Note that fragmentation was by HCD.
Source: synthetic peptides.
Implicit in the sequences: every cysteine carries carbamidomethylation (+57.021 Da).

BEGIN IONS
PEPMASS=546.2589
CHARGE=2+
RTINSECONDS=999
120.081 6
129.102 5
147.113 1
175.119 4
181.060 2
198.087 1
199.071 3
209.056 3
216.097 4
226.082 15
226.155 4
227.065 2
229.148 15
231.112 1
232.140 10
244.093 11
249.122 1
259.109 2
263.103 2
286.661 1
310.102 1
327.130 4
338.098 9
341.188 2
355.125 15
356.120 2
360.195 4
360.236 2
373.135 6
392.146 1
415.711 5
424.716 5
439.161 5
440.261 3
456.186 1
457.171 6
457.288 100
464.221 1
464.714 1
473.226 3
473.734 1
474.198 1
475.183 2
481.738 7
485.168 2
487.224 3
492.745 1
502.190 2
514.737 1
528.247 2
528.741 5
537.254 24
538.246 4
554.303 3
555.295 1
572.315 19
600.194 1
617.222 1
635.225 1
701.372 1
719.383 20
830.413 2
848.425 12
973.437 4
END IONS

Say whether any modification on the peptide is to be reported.
No.

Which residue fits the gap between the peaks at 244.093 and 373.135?
The distance between the peaks is 129.042, which fits the residue mass of glutamate (E), 129.043.

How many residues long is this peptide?
9 residues long.

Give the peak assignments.
120.081 immonium F
175.119 y1
216.097 a2
226.082 b2-18
226.155 internal PK
227.065 b2-17
229.148 y4(2+)
232.140 y2
244.093 b2
263.103 internal FD
286.661 y5(2+)
355.125 b3-18
360.195 y6(2+)
360.236 y3
373.135 b3
392.146 internal EFD
415.711 y7-18(2+)
424.716 y7(2+)
440.261 y4-17
457.288 y4
473.226 y8-17(2+)
481.738 y8(2+)
502.190 b4-18
537.254 prec-18(2+)
554.303 y5-18
572.315 y5
617.222 b5-18
635.225 b5
701.372 y6-18
719.383 y6
830.413 y7-18
848.425 y7

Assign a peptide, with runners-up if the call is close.
#1 ENEFDPKGR - 99%